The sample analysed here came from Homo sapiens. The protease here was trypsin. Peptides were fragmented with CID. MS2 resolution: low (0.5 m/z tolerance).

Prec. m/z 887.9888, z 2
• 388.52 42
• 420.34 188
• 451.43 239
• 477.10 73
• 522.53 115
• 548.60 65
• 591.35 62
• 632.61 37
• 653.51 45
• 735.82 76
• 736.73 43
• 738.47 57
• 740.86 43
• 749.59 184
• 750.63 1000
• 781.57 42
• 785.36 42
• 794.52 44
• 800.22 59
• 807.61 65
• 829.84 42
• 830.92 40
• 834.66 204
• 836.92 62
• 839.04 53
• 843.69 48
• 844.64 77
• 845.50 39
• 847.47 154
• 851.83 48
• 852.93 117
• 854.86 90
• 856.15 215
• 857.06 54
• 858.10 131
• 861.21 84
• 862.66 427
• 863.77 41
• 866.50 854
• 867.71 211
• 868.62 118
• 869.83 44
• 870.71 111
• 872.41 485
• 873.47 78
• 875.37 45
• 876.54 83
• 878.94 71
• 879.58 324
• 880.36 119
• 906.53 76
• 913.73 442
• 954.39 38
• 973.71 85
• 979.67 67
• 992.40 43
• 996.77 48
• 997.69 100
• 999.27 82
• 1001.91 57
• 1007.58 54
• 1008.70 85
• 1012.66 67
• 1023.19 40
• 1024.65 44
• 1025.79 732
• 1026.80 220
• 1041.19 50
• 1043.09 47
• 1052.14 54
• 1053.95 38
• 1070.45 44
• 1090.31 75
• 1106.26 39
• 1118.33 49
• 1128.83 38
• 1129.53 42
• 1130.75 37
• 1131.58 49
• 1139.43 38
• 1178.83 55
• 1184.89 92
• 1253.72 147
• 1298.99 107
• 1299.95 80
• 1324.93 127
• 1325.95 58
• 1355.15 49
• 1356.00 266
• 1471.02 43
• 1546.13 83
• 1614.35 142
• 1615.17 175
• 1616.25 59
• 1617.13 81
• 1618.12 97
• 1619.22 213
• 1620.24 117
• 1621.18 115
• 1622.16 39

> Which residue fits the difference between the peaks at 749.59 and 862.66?
The gap comes to 113.07. The residue that fits is leucine or isoleucine (L/I), residue mass 113.08.

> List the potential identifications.
(tmtpro)-DGNGTIYPMAK(tmtpro)
ID confidence: 99%
Close rivals: none

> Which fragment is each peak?
m/z 451.43: y1
m/z 522.53: y2
m/z 653.51: y3
m/z 750.63: y4
m/z 913.73: y5
m/z 1184.89: y8
m/z 1298.99: y9
m/z 1356.00: y10
m/z 420.34: b1
m/z 591.35: b3
m/z 749.59: b5
m/z 862.66: b6
m/z 1025.79: b7
m/z 1253.72: b9
m/z 1324.93: b10
m/z 844.64: b6-H2O
m/z 1007.58: b7-H2O
m/z 1008.70: b7-NH3
m/z 834.66: a6
m/z 997.69: a7
m/z 863.77: b6 isotope
m/z 1299.95: y9 isotope
m/z 1325.95: b10 isotope

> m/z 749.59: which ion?
At m/z 749.59 the ion is b5, which denotes the first 5 residues (DGNGT), charge 1+.

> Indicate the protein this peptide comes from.
E3 ubiquitin-protein ligase UBR5 (UBR5, O95071), residues 814 to 824.